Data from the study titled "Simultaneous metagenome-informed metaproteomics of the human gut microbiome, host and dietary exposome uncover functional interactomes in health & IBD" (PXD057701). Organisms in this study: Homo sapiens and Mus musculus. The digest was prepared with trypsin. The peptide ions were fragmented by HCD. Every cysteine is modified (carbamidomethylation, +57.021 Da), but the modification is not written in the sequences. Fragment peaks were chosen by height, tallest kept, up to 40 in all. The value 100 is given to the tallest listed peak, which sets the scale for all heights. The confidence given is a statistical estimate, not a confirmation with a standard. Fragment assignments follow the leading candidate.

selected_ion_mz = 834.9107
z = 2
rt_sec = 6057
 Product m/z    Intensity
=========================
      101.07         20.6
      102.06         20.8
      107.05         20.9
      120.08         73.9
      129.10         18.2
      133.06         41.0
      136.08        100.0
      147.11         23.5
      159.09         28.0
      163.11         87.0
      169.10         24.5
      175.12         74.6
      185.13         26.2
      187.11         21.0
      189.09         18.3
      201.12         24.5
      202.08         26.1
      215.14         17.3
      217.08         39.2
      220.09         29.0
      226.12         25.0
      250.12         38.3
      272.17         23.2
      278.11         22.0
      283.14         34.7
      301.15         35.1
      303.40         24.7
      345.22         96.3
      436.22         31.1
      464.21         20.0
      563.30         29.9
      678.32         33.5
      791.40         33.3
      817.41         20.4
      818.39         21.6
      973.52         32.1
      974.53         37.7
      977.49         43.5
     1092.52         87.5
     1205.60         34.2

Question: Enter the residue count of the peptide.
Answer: 14 amino acid residues.

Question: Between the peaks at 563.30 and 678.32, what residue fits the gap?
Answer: Difference 115.02, in line with asparagine (N) with deamidation (residue mass 115.03).

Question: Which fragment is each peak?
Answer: y1 +R = 175.12, y5 = 563.30, y6 +N[Deamidated] = 678.32, y7 +I = 791.40, y8 +W = 977.49, y9 +D = 1092.52, y10 +I = 1205.60, b2 +VS = 187.11, b3 +N = 301.15, b4 +Y = 464.21, b2-H2O = 169.10, b3-H2O = 283.14, a4 = 436.22, internal SN = 202.08, internal NY-CO = 250.12, internal NY = 278.11, imm(Y) = 136.08, imm(W) = 159.09

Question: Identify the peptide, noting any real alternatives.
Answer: VSNYIDWIN[Deamidated]SVMAR
P(correct): 0.99
Other candidates: nothing close

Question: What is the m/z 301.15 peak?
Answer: The signal at m/z 301.15 corresponds to b3, namely the first 3 residues (VSN), charge 1+.

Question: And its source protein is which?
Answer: Chymotrypsin-like elastase family member 2A (Cela2a, P05208, Mus musculus), residues 257 to 270.